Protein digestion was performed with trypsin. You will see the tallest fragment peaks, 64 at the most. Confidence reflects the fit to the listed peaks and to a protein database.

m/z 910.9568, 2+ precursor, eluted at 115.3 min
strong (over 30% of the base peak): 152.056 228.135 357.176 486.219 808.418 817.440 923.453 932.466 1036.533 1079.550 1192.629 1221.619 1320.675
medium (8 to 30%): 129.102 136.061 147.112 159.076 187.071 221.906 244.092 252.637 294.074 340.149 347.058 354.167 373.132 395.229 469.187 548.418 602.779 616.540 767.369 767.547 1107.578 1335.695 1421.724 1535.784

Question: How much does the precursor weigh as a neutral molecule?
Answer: Computed: 1819.899 Da. Method: (m/z − 1.00728) × 2.

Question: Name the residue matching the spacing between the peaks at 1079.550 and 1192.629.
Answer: gap=113.079; residue=leucine or isoleucine (L/I); residue mass=113.084

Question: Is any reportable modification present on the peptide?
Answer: None.

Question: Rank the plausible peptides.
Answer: DAVNTGAIFNDTNEVLK
Certainty: 0.98

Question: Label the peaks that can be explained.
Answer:
147.112 → y1
932.466 → y8
1079.550 → y9
1192.629 → y10
1320.675 → y12
1421.724 → y13
1535.784 → y14
187.071 → b2
129.102 → y1-H2O
159.076 → a2

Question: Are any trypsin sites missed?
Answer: No.